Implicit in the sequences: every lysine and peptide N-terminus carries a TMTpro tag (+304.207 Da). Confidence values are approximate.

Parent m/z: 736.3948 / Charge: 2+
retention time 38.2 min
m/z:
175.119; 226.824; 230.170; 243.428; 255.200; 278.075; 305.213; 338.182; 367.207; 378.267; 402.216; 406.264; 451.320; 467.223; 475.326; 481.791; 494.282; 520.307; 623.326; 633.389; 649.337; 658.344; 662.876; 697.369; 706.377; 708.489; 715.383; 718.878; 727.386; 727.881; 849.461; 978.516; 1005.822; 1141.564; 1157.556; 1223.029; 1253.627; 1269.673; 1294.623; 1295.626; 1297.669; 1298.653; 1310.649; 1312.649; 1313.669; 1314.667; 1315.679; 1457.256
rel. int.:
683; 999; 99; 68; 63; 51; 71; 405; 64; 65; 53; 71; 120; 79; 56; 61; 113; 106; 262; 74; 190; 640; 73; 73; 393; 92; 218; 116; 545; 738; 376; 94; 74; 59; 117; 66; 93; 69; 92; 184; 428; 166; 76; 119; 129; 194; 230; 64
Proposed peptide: TNITDEYRR [99%]
Modifications: only the fixed ones | Elemental formula: C56[13C]7H103N17[15N]2O21 | Precursor error: -0.1 ppm | Protein: Poxvirus G6 (Bd3605, Q6MHE4) | Location: 411-419 | Precursor neutral mass: 1470.775 Da
Assigned peaks: y(1)+ at 175.12; y(3)+ at 494.28; y(4)+ at 623.33; b(1)+ at 406.26; b(2)+ at 520.31; b(3)+ at 633.39; b(5)+ at 849.46; b(6)+ at 978.52; b(7)+ at 1141.56; b(8)+ at 1297.67; b(8)++ at 649.34; a(1)+ at 378.27; a(8)+ at 1269.67; precursor-H2O++ at 727.39; precursor-NH3++ at 727.88; tag ion at 305.21

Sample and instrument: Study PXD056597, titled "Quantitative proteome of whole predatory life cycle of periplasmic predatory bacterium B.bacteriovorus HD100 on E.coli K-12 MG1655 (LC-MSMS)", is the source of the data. The sample was obtained from Bdellovibrio bacteriovorus HD100. Experimental condition: strain: HD100 and K-12 MG1655; material: cell pellet; genotype: wild type; medium: Ca/HEPES buffer. For digestion, trypsin was used. MS instrument: Orbitrap Fusion Lumos.